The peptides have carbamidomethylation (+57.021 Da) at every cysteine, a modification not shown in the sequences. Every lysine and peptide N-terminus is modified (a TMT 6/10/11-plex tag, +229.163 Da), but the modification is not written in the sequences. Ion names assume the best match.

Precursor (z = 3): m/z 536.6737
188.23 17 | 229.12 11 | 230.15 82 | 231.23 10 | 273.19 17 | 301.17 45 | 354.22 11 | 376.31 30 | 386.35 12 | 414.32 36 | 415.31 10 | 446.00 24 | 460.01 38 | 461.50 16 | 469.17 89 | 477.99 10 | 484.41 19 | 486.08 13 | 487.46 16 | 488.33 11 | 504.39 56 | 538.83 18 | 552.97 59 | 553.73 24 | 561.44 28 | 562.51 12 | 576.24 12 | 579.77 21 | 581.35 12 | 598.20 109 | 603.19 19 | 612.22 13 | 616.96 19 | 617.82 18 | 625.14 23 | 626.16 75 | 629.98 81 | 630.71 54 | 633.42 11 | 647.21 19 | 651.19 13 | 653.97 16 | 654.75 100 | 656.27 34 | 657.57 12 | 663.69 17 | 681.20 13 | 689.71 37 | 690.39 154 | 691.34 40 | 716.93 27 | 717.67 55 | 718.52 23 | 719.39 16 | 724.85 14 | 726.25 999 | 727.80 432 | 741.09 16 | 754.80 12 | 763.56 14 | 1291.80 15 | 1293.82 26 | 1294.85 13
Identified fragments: 376.31 is y1, 504.39 is y2, 690.39 is y4, 598.20 is y6²⁺, 654.75 is y7²⁺, 301.17 is b1, 414.32 is b2, 561.44 is b3, 460.01 is b4²⁺, 552.97 is b6²⁺, 415.31 is b2 iso1, 562.51 is b3 iso1, 691.34 is y4 iso1
ID: ALFKGEQK [0.99]
Modifications: only the fixed ones
Share of listed intensity explained: 22%
Stretches of unproven order: G5-E6

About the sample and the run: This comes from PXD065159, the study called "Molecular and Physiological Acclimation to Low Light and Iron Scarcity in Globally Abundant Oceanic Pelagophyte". Sample species: Pelagomonas calceolata. Recorded for this sample: strain: CCMP1756; material: cells; medium: Aquil synthetic seawater; mixed conditions: iron replete, deplete and resupply at high and low light, day and night, plus pooled reference; fraction: 10. Proteins were proteolysed with trypsin. Setup: LTQ Orbitrap Velos, CID. Fragments were measured at unit resolution, so match them within 0.5 m/z.